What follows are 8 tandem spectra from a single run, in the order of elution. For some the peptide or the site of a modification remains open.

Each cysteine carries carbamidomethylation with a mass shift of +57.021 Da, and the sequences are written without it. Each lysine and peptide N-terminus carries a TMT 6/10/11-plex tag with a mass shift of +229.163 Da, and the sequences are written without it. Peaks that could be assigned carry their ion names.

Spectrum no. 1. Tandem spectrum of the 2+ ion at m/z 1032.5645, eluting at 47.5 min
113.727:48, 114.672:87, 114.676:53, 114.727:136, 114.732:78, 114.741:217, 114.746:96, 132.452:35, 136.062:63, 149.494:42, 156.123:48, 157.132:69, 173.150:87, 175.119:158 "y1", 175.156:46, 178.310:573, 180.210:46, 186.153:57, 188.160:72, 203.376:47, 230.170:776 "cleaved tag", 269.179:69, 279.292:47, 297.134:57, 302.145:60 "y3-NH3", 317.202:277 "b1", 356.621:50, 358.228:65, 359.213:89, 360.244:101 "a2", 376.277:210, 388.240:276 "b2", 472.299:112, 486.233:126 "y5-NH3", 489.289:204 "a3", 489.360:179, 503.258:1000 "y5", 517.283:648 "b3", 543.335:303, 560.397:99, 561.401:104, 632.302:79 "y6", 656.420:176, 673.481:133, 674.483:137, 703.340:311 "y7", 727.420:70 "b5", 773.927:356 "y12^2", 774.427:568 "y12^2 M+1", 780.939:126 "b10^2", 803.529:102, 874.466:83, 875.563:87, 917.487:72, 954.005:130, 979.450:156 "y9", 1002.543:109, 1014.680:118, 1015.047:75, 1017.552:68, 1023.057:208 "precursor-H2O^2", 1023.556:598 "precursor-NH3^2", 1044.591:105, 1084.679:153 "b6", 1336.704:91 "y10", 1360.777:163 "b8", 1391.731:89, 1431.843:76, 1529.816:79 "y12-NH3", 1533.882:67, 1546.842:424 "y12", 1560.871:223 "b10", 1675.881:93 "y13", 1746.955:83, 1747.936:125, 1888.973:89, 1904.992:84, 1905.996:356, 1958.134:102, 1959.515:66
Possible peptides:
1) SAEPIKFEAEPSSGR with an M+1 precursor (confidence 99%)
Calculated monoisotopic mass: 2062.1101 Da
Explained intensity: 56%
Cleavages seen: 9 of 14
Stretches of unproven order: P4-I5, F7-E8, P11-G14

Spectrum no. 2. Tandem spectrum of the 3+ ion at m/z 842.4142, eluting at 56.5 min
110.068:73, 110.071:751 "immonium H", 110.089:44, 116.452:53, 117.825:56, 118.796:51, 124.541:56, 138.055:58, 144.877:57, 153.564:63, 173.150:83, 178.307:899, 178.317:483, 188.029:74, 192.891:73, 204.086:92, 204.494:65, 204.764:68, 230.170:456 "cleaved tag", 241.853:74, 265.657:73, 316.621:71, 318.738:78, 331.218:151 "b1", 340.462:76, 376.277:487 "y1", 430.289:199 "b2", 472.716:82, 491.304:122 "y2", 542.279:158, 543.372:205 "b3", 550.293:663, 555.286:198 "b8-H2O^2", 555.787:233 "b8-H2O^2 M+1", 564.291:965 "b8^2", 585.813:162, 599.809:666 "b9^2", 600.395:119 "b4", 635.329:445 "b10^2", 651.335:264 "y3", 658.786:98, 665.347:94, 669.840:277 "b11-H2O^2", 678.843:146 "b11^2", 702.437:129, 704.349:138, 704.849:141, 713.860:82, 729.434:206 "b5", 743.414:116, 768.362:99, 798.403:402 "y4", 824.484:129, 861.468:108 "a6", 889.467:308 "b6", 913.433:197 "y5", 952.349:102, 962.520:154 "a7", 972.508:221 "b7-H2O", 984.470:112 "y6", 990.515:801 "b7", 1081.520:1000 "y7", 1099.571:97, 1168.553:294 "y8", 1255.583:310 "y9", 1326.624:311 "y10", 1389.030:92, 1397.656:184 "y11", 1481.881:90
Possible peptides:
1) TVIGECTHAASSPADFCDK with an M+1 precursor (confidence 99%)
Calculated monoisotopic mass: 2523.2140 Da
Explained intensity: 66%
Cleavages seen: 18 of 18
Stretches of unproven order: none

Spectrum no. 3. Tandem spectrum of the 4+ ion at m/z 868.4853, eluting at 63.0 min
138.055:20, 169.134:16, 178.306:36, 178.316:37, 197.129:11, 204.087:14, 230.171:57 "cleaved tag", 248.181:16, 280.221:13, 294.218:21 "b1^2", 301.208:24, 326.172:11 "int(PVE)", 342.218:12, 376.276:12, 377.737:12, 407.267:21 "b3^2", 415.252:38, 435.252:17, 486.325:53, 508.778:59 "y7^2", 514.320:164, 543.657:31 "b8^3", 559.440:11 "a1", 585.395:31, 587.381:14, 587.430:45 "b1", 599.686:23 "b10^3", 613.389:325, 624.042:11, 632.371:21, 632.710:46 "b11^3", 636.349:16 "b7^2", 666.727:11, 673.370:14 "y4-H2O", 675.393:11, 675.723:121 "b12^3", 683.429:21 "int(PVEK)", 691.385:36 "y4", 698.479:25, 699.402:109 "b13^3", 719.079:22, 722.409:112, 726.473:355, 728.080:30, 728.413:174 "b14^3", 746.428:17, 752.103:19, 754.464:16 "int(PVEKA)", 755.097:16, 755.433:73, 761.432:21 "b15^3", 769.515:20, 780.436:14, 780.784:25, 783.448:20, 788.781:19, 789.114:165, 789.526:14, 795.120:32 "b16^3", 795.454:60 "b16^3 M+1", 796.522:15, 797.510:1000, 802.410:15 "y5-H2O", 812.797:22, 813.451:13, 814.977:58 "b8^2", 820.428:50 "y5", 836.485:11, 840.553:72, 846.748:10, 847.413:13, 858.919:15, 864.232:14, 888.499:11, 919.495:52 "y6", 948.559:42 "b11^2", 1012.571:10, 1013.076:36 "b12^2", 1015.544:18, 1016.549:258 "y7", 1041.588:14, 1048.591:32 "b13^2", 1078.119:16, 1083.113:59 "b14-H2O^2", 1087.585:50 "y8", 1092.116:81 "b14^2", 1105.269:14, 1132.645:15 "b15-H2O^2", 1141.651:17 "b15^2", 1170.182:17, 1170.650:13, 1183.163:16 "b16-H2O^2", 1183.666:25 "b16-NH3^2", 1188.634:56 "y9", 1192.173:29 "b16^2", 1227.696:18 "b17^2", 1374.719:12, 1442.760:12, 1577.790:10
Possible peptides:
1) KPEAEEEKPAVEASVTAPVEKADE with an M+1 precursor (confidence 99%)
Calculated monoisotopic mass: 3468.9011 Da
Explained intensity: 37%
Cleavages seen: 15 of 23
Stretches of unproven order: P2-E3, A4-E7, P9-A10, K21-E24

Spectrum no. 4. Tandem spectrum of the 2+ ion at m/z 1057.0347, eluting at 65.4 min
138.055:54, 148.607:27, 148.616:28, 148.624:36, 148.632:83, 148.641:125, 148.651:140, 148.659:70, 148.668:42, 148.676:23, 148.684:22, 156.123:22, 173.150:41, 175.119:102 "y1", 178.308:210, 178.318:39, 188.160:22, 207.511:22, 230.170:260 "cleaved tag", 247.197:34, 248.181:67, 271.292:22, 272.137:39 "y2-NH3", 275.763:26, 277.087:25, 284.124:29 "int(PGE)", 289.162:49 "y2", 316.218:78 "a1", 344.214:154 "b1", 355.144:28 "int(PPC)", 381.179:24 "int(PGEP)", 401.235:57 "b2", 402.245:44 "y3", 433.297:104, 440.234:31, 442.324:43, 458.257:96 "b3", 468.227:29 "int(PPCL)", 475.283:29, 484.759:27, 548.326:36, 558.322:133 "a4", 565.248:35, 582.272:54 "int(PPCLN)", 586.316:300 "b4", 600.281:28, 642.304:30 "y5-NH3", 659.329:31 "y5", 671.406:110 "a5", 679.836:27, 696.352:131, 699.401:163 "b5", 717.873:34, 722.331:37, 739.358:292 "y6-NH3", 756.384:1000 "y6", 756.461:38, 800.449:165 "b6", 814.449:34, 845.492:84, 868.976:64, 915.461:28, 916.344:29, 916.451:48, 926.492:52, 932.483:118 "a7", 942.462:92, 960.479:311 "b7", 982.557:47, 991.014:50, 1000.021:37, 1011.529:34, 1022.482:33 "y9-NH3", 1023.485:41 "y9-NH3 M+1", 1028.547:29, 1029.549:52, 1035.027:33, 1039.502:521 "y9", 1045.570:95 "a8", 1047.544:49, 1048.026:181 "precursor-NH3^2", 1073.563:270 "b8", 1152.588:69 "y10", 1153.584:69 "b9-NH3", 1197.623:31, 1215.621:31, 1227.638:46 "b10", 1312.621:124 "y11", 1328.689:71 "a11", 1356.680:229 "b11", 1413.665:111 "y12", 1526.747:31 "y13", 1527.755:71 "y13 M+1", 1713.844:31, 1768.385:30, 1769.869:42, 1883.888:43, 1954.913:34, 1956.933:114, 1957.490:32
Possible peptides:
1) NGGQLTCLPGEPPCLNR with an M+1 precursor (confidence 99%)
Calculated monoisotopic mass: 2111.0455 Da
Explained intensity: 66%
Cleavages seen: 14 of 16
Stretches of unproven order: P9-G10, P13-C14

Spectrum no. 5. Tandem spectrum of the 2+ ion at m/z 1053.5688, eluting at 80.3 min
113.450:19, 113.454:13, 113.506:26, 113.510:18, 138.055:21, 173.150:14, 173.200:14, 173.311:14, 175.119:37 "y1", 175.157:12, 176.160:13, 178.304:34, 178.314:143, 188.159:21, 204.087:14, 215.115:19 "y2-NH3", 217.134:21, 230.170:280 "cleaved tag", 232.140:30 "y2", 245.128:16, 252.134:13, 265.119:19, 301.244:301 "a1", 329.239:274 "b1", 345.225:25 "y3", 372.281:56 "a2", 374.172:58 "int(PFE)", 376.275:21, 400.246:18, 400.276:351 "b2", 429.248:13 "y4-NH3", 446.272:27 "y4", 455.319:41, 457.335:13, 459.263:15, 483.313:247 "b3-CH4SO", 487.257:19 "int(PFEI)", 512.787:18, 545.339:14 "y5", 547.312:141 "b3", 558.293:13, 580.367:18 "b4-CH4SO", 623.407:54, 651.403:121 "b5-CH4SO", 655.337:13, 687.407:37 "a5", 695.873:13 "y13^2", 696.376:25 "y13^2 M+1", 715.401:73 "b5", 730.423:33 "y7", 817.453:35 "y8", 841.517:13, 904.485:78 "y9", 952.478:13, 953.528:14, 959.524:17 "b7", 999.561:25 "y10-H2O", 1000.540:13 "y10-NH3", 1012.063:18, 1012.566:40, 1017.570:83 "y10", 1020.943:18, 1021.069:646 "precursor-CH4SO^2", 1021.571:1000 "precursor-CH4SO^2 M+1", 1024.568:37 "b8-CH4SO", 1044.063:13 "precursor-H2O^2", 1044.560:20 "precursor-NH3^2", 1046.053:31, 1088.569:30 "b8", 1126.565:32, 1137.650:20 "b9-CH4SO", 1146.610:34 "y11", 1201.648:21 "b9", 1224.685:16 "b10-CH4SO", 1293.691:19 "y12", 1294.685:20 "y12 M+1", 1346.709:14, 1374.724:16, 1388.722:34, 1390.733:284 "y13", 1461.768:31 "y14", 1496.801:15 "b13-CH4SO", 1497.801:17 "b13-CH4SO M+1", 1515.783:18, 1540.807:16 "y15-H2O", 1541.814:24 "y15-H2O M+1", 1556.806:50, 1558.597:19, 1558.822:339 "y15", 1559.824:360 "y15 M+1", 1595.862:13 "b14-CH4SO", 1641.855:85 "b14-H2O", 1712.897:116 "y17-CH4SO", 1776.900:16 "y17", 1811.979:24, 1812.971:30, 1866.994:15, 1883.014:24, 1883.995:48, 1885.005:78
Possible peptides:
1) VAM[Oxidation]PAPFEISSGQVTIGR with an M+1 precursor (confidence 99%)
Calculated monoisotopic mass: 2104.1190 Da
Explained intensity: 82%
Cleavages seen: 16 of 17
Stretches of unproven order: G12-Q13

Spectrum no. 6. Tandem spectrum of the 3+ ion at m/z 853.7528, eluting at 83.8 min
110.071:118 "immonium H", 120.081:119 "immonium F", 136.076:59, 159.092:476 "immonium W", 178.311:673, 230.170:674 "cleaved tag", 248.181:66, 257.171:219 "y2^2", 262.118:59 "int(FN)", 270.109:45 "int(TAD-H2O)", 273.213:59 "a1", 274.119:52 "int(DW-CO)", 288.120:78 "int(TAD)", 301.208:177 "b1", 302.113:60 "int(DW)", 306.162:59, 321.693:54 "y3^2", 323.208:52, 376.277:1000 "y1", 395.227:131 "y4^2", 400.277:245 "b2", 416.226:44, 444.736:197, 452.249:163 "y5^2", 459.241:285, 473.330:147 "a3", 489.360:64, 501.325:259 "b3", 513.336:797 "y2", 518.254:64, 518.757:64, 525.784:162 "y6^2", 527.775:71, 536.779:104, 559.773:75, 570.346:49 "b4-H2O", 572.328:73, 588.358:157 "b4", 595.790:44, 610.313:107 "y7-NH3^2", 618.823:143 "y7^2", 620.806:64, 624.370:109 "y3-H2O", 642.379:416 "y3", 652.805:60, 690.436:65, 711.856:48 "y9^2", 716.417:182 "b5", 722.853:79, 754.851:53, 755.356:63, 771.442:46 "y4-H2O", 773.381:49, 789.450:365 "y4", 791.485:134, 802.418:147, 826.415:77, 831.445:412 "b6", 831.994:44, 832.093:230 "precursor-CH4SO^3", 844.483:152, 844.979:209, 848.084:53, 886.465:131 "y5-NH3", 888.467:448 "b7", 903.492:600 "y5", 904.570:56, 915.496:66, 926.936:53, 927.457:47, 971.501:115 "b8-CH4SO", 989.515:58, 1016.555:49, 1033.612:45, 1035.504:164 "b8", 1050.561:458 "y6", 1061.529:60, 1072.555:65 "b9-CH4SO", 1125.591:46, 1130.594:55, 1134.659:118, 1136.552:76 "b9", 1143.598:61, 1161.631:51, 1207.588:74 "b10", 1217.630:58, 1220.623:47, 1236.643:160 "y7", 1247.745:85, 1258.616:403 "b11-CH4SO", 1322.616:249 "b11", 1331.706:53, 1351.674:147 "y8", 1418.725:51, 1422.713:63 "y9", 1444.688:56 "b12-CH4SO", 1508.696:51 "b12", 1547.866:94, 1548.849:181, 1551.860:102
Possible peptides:
1) AVTSQDGM[Oxidation]TADWFNFEHK with an M+1 precursor (confidence 99%)
Calculated monoisotopic mass: 2557.2313 Da
Explained intensity: 69%
Cleavages seen: 17 of 17
Stretches of unproven order: none

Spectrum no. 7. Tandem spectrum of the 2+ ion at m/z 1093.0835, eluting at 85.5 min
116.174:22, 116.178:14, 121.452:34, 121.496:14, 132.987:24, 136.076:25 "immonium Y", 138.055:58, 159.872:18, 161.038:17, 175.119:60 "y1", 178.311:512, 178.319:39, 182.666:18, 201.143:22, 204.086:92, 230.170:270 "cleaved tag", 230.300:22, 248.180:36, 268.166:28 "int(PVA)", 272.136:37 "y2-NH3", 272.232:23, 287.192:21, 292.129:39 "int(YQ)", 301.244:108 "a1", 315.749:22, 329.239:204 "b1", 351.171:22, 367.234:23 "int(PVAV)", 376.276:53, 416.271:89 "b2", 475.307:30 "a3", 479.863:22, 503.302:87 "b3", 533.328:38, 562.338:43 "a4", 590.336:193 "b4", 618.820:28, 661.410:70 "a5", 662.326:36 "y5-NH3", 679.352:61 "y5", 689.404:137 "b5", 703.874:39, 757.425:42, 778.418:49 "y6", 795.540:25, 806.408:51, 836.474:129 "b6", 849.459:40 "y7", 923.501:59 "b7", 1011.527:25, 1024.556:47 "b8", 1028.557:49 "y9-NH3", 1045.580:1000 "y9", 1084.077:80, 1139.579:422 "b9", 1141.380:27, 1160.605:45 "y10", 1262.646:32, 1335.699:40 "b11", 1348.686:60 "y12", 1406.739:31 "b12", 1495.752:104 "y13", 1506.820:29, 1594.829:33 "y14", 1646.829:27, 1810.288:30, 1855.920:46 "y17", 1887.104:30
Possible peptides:
1) VSSSVFSTDPVAVYQVNR with an M+1 precursor (confidence 99%)
Calculated monoisotopic mass: 2183.1425 Da
Explained intensity: 70%
Cleavages seen: 13 of 17
Stretches of unproven order: P10-V11, Y14-N17

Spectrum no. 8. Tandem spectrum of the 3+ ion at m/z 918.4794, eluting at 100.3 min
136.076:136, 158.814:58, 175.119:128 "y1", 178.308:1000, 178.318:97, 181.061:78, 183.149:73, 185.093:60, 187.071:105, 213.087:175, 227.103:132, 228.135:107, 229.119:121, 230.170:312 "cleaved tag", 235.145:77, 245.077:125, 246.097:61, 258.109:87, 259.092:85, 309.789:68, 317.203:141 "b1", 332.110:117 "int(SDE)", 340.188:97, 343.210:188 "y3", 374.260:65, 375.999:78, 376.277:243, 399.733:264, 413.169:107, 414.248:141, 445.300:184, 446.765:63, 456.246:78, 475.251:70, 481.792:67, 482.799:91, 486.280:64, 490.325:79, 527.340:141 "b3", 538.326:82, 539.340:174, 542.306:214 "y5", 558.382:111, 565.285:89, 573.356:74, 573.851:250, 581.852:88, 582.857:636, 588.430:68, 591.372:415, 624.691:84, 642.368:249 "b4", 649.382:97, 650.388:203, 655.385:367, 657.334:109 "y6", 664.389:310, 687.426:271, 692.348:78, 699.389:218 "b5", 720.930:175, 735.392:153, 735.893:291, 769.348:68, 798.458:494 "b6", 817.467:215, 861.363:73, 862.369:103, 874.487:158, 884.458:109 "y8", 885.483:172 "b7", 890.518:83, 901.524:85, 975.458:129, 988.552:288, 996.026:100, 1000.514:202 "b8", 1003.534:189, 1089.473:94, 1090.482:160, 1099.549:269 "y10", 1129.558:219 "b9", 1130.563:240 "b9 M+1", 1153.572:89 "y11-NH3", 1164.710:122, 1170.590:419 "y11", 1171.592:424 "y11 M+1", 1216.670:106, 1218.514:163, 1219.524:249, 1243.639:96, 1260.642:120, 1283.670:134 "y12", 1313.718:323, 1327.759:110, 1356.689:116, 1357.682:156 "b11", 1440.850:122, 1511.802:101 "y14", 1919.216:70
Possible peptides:
1) SPIDGVSDELN[Deamidated]LIASQNLDQAPAR (confidence 75%)
2) SPIDGVSDELNLIASQNLDQAPAR with an M+1 precursor (confidence 15%)

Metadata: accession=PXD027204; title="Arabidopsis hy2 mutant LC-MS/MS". The material is from Arabidopsis thaliana. Sample conditions: strain: Col-4; material: seedlings; genotype: wild type; medium: half-strength Murashige and Skoog, 1% sucrose, agar; fraction: 5. The digestion used trypsin. Measured on Orbitrap Fusion Lumos (HCD).